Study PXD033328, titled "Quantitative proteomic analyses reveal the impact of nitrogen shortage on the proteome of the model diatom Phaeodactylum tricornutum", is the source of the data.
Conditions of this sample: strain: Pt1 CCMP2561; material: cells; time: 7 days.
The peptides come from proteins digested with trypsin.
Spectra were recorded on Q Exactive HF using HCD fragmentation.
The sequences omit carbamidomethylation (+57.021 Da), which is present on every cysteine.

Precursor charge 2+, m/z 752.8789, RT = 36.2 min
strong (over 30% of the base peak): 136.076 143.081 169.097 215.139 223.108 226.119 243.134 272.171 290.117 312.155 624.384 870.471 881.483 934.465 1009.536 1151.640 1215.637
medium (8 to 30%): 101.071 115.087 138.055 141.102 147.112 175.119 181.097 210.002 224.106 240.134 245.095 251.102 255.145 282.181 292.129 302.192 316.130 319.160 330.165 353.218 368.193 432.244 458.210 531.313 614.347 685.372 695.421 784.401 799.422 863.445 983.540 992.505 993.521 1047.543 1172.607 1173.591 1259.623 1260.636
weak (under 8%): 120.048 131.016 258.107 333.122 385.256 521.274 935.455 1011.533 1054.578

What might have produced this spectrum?
AAM(ox)PALANAM(ox)VIGDK, 99%

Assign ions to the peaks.
115.09	a2
143.08	b2
147.11	y1
226.12	b3-CH4SO
290.12	b3
319.16	y3
432.24	y4
458.21	b5
531.31	y5
614.35	y6-CH4SO
870.47	y9-CH4SO
934.47	y9
1047.54	y10
1151.64	y12-CH4SO
1215.64	y12

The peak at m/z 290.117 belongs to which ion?
The signal at m/z 290.117 is annotated b3: the first 3 residues (AAM), charge 1+.

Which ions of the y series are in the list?
y1, y3, y4, y5, y9, y10 and y12.

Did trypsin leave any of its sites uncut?
Zero.

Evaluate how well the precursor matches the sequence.
Error +0.5 ppm vs. calculated m/z 752.8785.